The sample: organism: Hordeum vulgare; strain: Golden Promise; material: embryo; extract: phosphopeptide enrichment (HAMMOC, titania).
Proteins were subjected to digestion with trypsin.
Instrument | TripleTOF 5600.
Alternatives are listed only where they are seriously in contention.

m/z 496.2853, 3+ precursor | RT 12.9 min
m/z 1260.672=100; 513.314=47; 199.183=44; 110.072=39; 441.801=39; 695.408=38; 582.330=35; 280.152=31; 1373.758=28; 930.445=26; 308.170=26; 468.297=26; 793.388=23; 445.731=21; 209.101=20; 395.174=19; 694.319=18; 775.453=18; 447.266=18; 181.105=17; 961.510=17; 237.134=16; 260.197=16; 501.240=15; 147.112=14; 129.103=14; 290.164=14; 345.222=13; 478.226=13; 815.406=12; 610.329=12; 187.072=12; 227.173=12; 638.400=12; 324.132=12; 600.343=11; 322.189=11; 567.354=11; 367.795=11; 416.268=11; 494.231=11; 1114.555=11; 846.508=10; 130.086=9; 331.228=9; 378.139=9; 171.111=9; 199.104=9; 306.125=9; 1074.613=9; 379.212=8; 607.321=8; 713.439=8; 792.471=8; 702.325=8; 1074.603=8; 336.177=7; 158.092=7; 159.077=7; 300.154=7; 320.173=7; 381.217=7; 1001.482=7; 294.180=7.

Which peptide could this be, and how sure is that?
IIGELDAHAVHAIK (very high)

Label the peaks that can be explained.
110.072 (imm(H)); 129.103 (y1-H2O); 130.086 (y1-NH3); 147.112 (y1); 199.183 (a2); 227.173 (b2); 260.197 (y2); 300.154 (IGE internal); 308.170 (HAV internal); 322.189 (HAI internal); 324.132 (DAH internal); 331.228 (y3); 468.297 (y4); 567.354 (y5); 638.400 (y6); 775.453 (y7); 846.508 (y8); 961.510 (y9); 1074.603 (y10); 1260.672 (y12); 1373.758 (y13)